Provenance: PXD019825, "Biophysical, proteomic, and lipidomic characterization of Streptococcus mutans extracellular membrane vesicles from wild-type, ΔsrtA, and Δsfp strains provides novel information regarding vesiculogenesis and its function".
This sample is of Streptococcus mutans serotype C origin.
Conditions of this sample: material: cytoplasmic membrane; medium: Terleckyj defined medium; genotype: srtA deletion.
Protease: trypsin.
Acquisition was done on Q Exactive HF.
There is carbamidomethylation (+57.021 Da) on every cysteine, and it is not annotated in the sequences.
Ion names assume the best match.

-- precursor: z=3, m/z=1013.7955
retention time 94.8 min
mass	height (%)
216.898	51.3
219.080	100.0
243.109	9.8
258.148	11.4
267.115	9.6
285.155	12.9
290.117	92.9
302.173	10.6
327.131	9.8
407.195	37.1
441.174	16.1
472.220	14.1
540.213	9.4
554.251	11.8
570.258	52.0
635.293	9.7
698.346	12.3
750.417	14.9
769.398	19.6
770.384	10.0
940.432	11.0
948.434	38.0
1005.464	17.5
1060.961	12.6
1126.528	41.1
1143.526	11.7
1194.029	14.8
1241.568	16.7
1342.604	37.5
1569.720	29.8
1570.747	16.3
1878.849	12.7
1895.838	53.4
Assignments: 407.20 is y3 +MEK; 570.26 is y4 +Y; 698.35 is y5 +K; 769.40 is y6 +A; 1126.53 is y9 +EEV; 1241.57 is y10 +D; 1342.60 is y11 +T; 1569.72 is y13 +NL; 1895.84 is y16 +PND; 948.43 is y16^2; 1005.46 is y17^2 +N; 219.08 is b2 +SM; 290.12 is b3 +A; 540.21 is b5 +YS; 1143.53 is b10; 258.15 is y2-H2O; 1878.85 is y16-NH3; 1060.96 is y18-NH3^2; 635.29 is b6-H2O; 243.11 is internal-QN; 302.17 is internal-SLT; 327.13 is internal-PND; 441.17 is internal-NPND
Sequence: SMAYSLTFQNPNDNLTDEEVAKYMEK picked at isotope +1 (45%) / SMAYSLTFQ[+0.9840]NPNDNLTDEEVAKYMEK (30%) / SMAYSLTFQN[+0.9840]PNDNLTDEEVAKYMEK (10%)
Protein match: Phenylalanine--tRNA ligase beta subunit (pheT, Q8CWX2)
Residues: 762-787
Measured neutral mass: 3038.365 Da (M+1 peak)